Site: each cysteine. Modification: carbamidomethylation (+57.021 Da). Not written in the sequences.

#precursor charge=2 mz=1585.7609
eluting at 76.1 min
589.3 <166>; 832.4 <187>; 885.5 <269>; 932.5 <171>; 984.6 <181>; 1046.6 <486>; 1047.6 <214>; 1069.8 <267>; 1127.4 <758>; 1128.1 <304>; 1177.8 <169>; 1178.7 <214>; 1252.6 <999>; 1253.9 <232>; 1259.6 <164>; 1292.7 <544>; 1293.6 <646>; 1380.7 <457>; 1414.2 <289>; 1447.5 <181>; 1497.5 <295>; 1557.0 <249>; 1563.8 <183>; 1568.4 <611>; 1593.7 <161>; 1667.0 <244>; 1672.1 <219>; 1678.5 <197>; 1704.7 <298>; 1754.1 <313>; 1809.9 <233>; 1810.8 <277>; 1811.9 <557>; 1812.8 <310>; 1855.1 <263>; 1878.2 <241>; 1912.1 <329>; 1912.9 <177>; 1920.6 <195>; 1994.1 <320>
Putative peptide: LDAEFPLVVFQTGSGTQSN(deam)MNTNEVISN(deam)R, tentative, 50%; alternatively LDAEFPLVVFQTGSGTQSN(deam)MN(deam)TNEVISNR, doubtful, 20%; alternatively LDAEFPLVVFQTGSGTQSN(deam)MNTN(deam)EVISNR, doubtful, 10%
Source protein: Fumarate hydratase class II (fumC, U1FE75) | Organism: Cutibacterium granulosum
Assignments for the first candidate: 589.3 y5+, 832.4 y7+, 885.5 b8+, 984.6 b9+, 1178.7 y10+, 1259.6 b11+, 1293.6 y11+, 1380.7 y12+, 1667.0 y15+, 1754.1 y16+, 1878.2 b18+, 1912.1 y18+, 1912.9 y18+ isotope

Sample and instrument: The origin of the sample is Cutibacterium granulosum DSM 20700. The digesting enzyme was trypsin. Data were collected with CID fragmentation on Orbitrap Fusion Lumos. Low-resolution MS/MS; allow 0.5 m/z on fragment masses.